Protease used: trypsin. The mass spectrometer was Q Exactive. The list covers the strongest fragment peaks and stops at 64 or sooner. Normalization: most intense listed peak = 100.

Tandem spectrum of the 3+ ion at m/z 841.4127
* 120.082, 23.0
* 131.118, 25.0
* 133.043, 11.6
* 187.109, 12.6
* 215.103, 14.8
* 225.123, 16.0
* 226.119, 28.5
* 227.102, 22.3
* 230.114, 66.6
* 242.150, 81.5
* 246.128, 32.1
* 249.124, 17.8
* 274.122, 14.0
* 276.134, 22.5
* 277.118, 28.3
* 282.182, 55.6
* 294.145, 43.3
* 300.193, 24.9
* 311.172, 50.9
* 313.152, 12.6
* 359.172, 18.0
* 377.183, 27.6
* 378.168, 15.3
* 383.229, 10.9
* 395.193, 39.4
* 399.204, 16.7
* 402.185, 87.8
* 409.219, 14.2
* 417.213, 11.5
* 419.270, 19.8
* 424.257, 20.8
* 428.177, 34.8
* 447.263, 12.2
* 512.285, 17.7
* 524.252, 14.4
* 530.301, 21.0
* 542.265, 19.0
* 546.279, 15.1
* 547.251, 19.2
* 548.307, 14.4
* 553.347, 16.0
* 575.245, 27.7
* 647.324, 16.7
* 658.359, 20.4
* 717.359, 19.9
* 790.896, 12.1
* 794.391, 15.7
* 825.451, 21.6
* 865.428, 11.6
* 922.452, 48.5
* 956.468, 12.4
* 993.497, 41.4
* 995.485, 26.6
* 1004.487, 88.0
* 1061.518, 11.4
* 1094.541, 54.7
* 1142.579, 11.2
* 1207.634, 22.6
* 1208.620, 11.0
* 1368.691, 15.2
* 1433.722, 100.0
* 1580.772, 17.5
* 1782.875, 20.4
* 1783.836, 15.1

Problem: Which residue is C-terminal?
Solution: R, arginine.

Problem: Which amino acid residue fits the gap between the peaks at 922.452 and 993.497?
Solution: Gap of 71.045 observed, consistent with residue mass 71.037 for alanine (A).

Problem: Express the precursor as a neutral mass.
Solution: Applying (m/z − 1.00728) × 3 yields 2521.216 Da.

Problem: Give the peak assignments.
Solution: 409.219 is y3; 546.279 is y4; 647.324 is y5; 794.391 is y6; 865.428 is y7; 922.452 is y8; 993.497 is y9; 1094.541 is y10; 1207.634 is y11; 1433.722 is y13; 717.359 is y13++; 1580.772 is y14; 790.896 is y14++; 1782.875 is y16; 1004.487 is y18++; 242.150 is b2; 402.185 is b3; 995.485 is y18-H2O++; 225.123 is b2-NH3; 226.119 is int PQ; 227.102 is int PE; 230.114 is int TAG; 246.128 is int C[Carbamidomethyl]L-CO; 249.124 is int FT; 274.122 is int C[Carbamidomethyl]L; 276.134 is int GAF; 313.152 is int PQS; 377.183 is int GAFT; 428.177 is int PQSD; 575.245 is int PQSDF; 120.082 is imm(F); 133.043 is imm(C(cam))

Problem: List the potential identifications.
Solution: LQC[Carbamidomethyl]LPQSDFPELTAGAFTHSFR
Est. probability: 0.99
Lower-ranked matches: none close

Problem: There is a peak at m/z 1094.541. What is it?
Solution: The m/z 1094.541 peak is y10, meaning the last 10 residues (TAGAFTHSFR), charge 1+.

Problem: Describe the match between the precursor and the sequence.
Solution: The theoretical value, m/z 841.4093, yields a relative error of +4.1 ppm.

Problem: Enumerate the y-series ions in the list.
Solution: y3, y4, y5, y6, y7, y8, y9, y10, y11, y13, y14, y16 and y18.